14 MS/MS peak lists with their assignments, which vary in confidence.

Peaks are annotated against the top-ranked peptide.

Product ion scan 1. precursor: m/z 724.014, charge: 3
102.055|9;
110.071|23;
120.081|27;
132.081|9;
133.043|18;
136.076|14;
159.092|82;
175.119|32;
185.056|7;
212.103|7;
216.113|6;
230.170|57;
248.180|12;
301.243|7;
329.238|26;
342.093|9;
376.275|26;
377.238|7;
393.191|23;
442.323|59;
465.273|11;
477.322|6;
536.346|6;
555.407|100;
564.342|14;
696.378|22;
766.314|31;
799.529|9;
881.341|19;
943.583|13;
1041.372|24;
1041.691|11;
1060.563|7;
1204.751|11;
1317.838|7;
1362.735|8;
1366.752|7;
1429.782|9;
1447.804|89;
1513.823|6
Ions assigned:
| m/z | ion |
|---|---|
| 175.12 | y1+ |
| 393.19 | y3+ |
| 766.31 | y7+ |
| 881.34 | y8+ |
| 1041.37 | y9+ |
| 329.24 | b1+ |
| 442.32 | b2+ |
| 555.41 | b3+ |
| 799.53 | b5+ |
| 943.58 | b7+ |
| 301.24 | a1+ |
| 120.08 | immonium F |
| 133.04 | immonium C(cam) |
| 159.09 | immonium W |
| 230.17 | whole tag |
Top hit: [TMT6plex]-VIIPFSGWC[Carbamidomethyl]DGNSN[Deamidated]MSR, probability 0.80; [TMT6plex]-VIIPFSGWC[Carbamidomethyl]DGN[Deamidated]SNMSR, probability 0.15
The doubt is over which residue is modified.
From protein: Plakophilin-1 (PKP1, Q13835)

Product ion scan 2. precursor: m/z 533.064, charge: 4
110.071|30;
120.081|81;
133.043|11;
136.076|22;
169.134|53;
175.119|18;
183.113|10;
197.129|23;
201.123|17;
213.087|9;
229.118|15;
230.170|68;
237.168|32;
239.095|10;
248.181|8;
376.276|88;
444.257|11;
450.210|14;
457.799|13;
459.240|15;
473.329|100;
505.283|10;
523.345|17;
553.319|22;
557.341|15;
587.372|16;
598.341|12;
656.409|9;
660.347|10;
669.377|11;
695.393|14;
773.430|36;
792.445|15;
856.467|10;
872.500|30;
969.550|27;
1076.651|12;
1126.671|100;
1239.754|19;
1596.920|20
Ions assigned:
| m/z | ion |
|---|---|
| 376.28 | y1+ |
| 473.33 | y2+ |
| 237.17 | y2++ |
| 587.37 | y3+ |
| 229.12 | b2+ |
| 201.12 | a2+ |
| 450.21 | internal PNTH |
| 660.35 | internal PNTHPL |
| 110.07 | immonium H |
| 120.08 | immonium F |
| 230.17 | whole tag |
Top hit: IDPVPNTHPLLVFVNPK[TMT6plex], probability 0.80

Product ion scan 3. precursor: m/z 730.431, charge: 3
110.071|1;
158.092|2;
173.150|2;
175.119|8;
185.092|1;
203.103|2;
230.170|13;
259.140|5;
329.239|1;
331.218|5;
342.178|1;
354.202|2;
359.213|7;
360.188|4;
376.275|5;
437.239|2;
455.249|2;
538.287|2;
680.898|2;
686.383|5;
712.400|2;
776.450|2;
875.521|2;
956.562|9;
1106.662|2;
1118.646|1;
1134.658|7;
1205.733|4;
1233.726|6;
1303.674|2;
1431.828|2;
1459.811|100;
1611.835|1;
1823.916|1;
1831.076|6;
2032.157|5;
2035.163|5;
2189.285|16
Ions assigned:
| m/z | ion |
|---|---|
| 376.28 | y1+ |
| 956.56 | y7+ |
| 1831.08 | y13+ |
| 359.21 | b1+ |
| 1134.66 | b6+ |
| 1233.73 | b7+ |
| 1459.81 | b9+ |
| 331.22 | a1+ |
| 1106.66 | a6+ |
| 1205.73 | a7+ |
| 1431.83 | a9+ |
| 2189.29 | prec+ |
| 776.45 | internal PGYTK[TMT6plex] |
| 875.52 | internal PGYTK[TMT6plex]V |
| 230.17 | whole tag |
Top hit: [TMT6plex]-EPGYTK[TMT6plex]VPEPGSIK[TMT6plex], probability 0.65

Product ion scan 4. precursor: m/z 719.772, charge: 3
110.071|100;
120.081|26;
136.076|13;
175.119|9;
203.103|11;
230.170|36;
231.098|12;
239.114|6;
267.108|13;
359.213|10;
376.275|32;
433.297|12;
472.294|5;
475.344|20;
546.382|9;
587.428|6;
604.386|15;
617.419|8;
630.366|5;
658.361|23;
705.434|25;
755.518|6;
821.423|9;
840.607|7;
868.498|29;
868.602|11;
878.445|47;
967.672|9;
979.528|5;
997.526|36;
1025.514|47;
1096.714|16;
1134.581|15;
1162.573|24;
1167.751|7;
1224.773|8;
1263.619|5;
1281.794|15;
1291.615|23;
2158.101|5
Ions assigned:
| m/z | ion |
|---|---|
| 376.28 | y1+ |
| 433.30 | y2+ |
| 546.38 | y3+ |
| 617.42 | y4+ |
| 587.43 | b1+ |
| 755.52 | b3+ |
| 868.60 | b4+ |
| 967.67 | b5+ |
| 1096.71 | b6+ |
| 1167.75 | b7+ |
| 1224.77 | b8+ |
| 1281.79 | b9+ |
| 840.61 | a4+ |
| 230.17 | whole tag |
Top hit: [TMT6plex]-K[TMT6plex]PAIVEAGGMQALGK[TMT6plex], probability 0.99
Mods: a TMT 6/10/11-plex tag on the N-terminus, a TMT 6/10/11-plex tag on K1 and a TMT 6/10/11-plex tag on K15 | Share of listed intensity explained: 25% | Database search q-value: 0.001 | From protein: Junction plakoglobin (JUP, P14923)

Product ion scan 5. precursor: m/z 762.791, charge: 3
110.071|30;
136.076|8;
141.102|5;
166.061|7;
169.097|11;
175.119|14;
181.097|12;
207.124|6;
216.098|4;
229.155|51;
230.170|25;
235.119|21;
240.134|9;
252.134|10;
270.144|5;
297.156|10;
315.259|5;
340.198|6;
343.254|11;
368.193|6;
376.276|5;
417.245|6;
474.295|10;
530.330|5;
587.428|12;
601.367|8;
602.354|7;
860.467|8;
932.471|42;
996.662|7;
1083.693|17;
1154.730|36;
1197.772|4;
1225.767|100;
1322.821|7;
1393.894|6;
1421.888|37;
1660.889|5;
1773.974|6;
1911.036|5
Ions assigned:
| m/z | ion |
|---|---|
| 229.16 | y2+ |
| 587.43 | b1+ |
| 996.66 | b6+ |
| 1083.69 | b7+ |
| 1154.73 | b8+ |
| 1225.77 | b9+ |
| 1322.82 | b10+ |
| 1421.89 | b11+ |
| 1197.77 | a9+ |
| 1393.89 | a11+ |
| 141.10 | internal PA-CO |
| 169.10 | internal PA |
| 240.13 | internal PAA |
| 252.13 | internal PTA-H2O |
| 270.14 | internal PTA |
| 297.16 | internal PAAG |
| 368.19 | internal PAAGA |
| 230.17 | whole tag |
Top hit: [TMT6plex]-K[TMT6plex]PAAGLSAAPVPTAPAAGAPL, probability 0.90
Mods: a TMT 6/10/11-plex tag on the N-terminus and a TMT 6/10/11-plex tag on K1 | Share of listed intensity explained: 61% | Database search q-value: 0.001 | From protein: Reticulon-4 (RTN4, Q9NQC3)

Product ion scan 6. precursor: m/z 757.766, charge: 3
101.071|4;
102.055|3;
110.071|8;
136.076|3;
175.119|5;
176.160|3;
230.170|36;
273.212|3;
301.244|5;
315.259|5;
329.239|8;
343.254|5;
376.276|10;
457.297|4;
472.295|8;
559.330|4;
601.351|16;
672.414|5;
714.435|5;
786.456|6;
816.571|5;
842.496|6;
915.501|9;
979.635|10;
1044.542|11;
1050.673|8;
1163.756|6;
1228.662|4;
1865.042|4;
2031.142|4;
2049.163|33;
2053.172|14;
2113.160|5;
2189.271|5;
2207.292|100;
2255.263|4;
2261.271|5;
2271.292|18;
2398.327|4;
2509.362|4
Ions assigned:
| m/z | ion |
|---|---|
| 376.28 | y1+ |
| 343.25 | b1+ |
| 472.30 | b2+ |
| 559.33 | b3+ |
| 672.41 | b4+ |
| 786.46 | b5+ |
| 915.50 | b6+ |
| 1044.54 | b7+ |
| 1228.66 | b9+ |
| 816.57 | y3-CH4SO+ |
| 979.64 | y4-CH4SO+ |
| 1050.67 | y5-CH4SO+ |
| 1163.76 | y6-CH4SO+ |
| 1865.04 | y12-CH4SO+ |
| 315.26 | a1+ |
| 2271.29 | prec+ |
| 102.06 | immonium E |
| 136.08 | immonium Y |
| 230.17 | whole tag |
Top hit: [TMT6plex]-IESLNEELAYM[Oxidation]K[TMT6plex]K[TMT6plex], probability 0.99
Mods: a TMT 6/10/11-plex tag on the N-terminus, oxidation on M11, a TMT 6/10/11-plex tag on K12 and a TMT 6/10/11-plex tag on K13 | Share of listed intensity explained: 40% | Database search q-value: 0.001

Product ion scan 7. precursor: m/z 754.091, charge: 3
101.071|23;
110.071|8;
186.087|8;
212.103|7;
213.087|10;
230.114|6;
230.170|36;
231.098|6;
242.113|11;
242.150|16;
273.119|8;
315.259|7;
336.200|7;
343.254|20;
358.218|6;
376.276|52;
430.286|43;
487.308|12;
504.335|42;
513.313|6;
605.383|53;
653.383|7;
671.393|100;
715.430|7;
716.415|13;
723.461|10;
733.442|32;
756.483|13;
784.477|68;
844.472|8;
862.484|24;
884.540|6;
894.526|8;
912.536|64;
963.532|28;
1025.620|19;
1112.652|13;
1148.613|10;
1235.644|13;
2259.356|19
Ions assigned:
| m/z | ion |
|---|---|
| 376.28 | y1+ |
| 504.34 | y2+ |
| 605.38 | y3+ |
| 733.44 | y4+ |
| 862.48 | y5+ |
| 963.53 | y6+ |
| 1148.61 | y8+ |
| 1235.64 | y9+ |
| 343.25 | b1+ |
| 430.29 | b2+ |
| 671.39 | b4+ |
| 784.48 | b5+ |
| 912.54 | b6+ |
| 1025.62 | b7+ |
| 1112.65 | b8+ |
| 487.31 | y2-NH3+ |
| 715.43 | y4-H2O+ |
| 716.42 | y4-NH3+ |
| 358.22 | y4-H2O++ |
| 844.47 | y5-H2O+ |
| 653.38 | b4-H2O+ |
| 894.53 | b6-H2O+ |
| 315.26 | a1+ |
| 756.48 | a5+ |
| 884.54 | a6+ |
| 186.09 | internal GQ |
| 212.10 | internal QT-H2O |
| 213.09 | internal TE-H2O |
| 230.11 | internal QT |
| 231.10 | internal TE |
| 242.11 | internal P[Oxidation]Q |
| 242.15 | internal QI |
| 273.12 | internal SGQ |
| 101.07 | immonium Q |
| 230.17 | whole tag |
Top hit: [TMT6plex]-ISP[Oxidation]QIQLSGQTEQTQK[TMT6plex], probability 0.75

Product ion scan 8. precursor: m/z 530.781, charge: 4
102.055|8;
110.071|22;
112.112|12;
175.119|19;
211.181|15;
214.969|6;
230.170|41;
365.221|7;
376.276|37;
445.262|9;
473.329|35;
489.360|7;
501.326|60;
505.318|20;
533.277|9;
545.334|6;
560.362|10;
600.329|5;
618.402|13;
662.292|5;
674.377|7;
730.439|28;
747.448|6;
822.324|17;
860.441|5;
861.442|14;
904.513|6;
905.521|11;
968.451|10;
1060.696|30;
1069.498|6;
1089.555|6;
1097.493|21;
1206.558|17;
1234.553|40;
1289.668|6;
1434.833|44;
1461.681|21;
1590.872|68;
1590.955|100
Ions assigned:
| m/z | ion |
|---|---|
| 376.28 | y1+ |
| 473.33 | y2+ |
| 560.36 | y3+ |
| 1289.67 | y9+ |
| 533.28 | b3+ |
| 1097.49 | b8+ |
| 1234.55 | b9+ |
| 1461.68 | b11+ |
| 1069.50 | a8+ |
| 1206.56 | a9+ |
| 102.06 | immonium E |
| 110.07 | immonium H |
| 230.17 | whole tag |
Top hit: [TMT6plex]-SSEQGLDEHINVSPK[TMT6plex] + a sodium ion in place of a proton (+21.982 Da) (site open), probability 0.90
From protein: Sciellin (SCEL, O95171)

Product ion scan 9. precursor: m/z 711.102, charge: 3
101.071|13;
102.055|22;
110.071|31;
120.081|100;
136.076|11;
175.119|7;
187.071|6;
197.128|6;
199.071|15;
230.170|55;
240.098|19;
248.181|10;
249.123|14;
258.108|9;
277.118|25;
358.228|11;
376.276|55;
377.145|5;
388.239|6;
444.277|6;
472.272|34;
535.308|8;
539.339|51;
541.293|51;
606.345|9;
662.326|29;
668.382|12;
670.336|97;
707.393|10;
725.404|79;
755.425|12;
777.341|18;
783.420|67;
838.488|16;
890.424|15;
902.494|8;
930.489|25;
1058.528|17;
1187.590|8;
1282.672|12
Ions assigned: no assignments
Top hit: not identified

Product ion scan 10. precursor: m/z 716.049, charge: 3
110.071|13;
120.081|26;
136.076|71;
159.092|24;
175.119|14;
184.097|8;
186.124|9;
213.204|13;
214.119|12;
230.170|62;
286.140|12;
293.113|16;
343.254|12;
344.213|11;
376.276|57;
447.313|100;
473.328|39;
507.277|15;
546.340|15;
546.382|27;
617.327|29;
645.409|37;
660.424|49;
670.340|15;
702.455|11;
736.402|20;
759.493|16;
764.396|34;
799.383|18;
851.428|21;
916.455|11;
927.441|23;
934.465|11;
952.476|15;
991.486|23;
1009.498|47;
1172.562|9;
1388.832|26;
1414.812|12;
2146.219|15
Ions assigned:
| m/z | ion |
|---|---|
| 376.28 | y1+ |
| 447.31 | y2+ |
| 546.38 | y3+ |
| 660.42 | y4+ |
| 759.49 | y5+ |
| 343.25 | b1+ |
| 617.33 | b4+ |
| 764.40 | b5+ |
| 851.43 | b6+ |
| 952.48 | b7+ |
| 1009.50 | b8+ |
| 1172.56 | b9+ |
| 934.47 | b7-H2O+ |
| 991.49 | b8-H2O+ |
| 736.40 | a5+ |
| 186.12 | internal VN-CO |
| 214.12 | internal VN |
| 120.08 | immonium F |
| 136.08 | immonium Y |
| 230.17 | whole tag |
Top hit: [TMT6plex]-IGC[Carbamidomethyl]GFSTGYGSAVNVAK[TMT6plex], probability 0.99
Mods: a TMT 6/10/11-plex tag on the N-terminus, carbamidomethylation on C3 and a TMT 6/10/11-plex tag on K17 | Share of listed intensity explained: 65% | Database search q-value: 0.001

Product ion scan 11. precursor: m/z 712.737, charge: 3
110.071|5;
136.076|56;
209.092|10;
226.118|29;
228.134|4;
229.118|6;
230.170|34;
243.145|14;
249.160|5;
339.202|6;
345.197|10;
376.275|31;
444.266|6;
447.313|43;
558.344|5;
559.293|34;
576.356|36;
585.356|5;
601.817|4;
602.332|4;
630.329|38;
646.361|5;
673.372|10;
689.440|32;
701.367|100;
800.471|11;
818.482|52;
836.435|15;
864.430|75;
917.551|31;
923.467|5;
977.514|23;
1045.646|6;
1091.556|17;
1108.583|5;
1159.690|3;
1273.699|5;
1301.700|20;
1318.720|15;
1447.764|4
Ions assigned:
| m/z | ion |
|---|---|
| 376.28 | y1+ |
| 447.31 | y2+ |
| 576.36 | y3+ |
| 689.44 | y4+ |
| 818.48 | y5+ |
| 917.55 | y6+ |
| 1318.72 | b10+ |
| 1447.76 | b11+ |
| 558.34 | y3-H2O+ |
| 800.47 | y5-H2O+ |
| 601.82 | b9-NH3++ |
| 1301.70 | b10-NH3+ |
| 836.44 | b13-H2O++ |
| 228.13 | internal LN |
| 229.12 | internal VE |
| 136.08 | immonium Y |
| 230.17 | whole tag |
Top hit: DVDAAYLNK[TMT6plex]VELEAK[TMT6plex], probability 0.90
Mods: a TMT 6/10/11-plex tag on K9 and a TMT 6/10/11-plex tag on K15 | Share of listed intensity explained: 49% | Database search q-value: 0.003 | From protein: Keratin, type II cytoskeletal 4 (KRT4, P19013)

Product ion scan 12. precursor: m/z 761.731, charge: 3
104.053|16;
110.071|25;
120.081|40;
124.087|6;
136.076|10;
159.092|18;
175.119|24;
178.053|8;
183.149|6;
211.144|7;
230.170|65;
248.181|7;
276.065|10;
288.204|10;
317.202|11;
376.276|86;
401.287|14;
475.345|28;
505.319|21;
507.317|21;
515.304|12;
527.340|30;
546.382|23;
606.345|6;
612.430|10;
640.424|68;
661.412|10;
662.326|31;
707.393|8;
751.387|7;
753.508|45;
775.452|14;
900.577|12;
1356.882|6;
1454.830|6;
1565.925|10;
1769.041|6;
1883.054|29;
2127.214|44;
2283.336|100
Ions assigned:
| m/z | ion |
|---|---|
| 376.28 | y1+ |
| 475.35 | y2+ |
| 546.38 | y3+ |
| 661.41 | y4+ |
| 775.45 | y5+ |
| 317.20 | b1+ |
| 527.34 | b3+ |
| 640.42 | b4+ |
| 753.51 | b5+ |
| 900.58 | b6+ |
| 612.43 | a4+ |
| 183.15 | internal PL-CO |
| 211.14 | internal PL |
| 276.07 | internal DC[Carbamidomethyl] |
| 104.05 | immonium M |
| 120.08 | immonium F |
| 230.17 | whole tag |
Top hit: [TMT6plex]-SPLIIFSDC[Carbamidomethyl]DMNN[Deamidated]AVK[TMT6plex], probability 0.95
Mods: a TMT 6/10/11-plex tag on the N-terminus, carbamidomethylation on C9, deamidation on N13 and a TMT 6/10/11-plex tag on K16 | Share of listed intensity explained: 53% | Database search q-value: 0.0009 | From protein: 4-trimethylaminobutyraldehyde dehydrogenase (ALDH9A1, P49189)

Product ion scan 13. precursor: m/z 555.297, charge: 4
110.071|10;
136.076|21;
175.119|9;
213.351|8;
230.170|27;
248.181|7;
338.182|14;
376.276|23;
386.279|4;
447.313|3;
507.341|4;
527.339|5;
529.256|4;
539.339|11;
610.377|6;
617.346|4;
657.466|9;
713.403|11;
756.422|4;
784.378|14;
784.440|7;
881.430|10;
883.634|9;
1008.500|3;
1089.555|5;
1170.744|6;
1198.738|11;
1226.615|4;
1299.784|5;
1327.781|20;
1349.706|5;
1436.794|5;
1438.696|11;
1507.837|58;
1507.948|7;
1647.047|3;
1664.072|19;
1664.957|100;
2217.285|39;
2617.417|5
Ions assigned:
| m/z | ion |
|---|---|
| 376.28 | y1+ |
| 539.34 | y2+ |
| 610.38 | y3+ |
| 617.35 | b4+ |
| 1089.56 | b8+ |
| 1226.62 | b9+ |
| 1438.70 | b11+ |
| 110.07 | immonium H |
| 136.08 | immonium Y |
| 230.17 | whole tag |
Top hit: [TMT6plex]-TASQAC[Carbamidomethyl]LQHPDVAAYK[TMT6plex], probability 0.90
Mods: a TMT 6/10/11-plex tag on the N-terminus, carbamidomethylation on C6 and a TMT 6/10/11-plex tag on K16 | Share of listed intensity explained: 23% | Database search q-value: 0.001 | From protein: Catenin alpha-1 (CTNNA1, P35221)

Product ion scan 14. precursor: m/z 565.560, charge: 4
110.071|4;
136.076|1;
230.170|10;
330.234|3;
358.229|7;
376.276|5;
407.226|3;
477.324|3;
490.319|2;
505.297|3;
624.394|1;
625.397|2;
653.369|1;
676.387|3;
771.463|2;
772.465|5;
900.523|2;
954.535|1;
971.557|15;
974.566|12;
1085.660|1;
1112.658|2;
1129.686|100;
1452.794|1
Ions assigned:
| m/z | ion |
|---|---|
| 376.28 | y1+ |
| 490.32 | y2+ |
| 1452.79 | y9+ |
| 358.23 | b1+ |
| 330.23 | a1+ |
| 110.07 | immonium H |
| 136.08 | immonium Y |
| 230.17 | whole tag |
Top hit: [TMT6plex]-QTM[Oxidation]LSHYRPFYVNK[TMT6plex] at M+1, probability 0.75; [TMT6plex]-QTMLSHYRP[Oxidation]FYVNK[TMT6plex] at M+1, probability 0.05
The doubt is over which residue is modified.

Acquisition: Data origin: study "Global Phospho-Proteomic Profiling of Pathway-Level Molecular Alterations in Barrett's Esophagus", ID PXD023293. Organism(s): Homo sapiens. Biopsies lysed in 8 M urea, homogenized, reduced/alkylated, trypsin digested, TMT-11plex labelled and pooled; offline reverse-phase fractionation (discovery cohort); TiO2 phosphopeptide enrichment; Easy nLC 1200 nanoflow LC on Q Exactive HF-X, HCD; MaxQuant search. Cleaved with trypsin. Run on Q Exactive HF-X. Peaks come from MaxQuant's processed lists, in which most multiply charged fragments are given as 1+.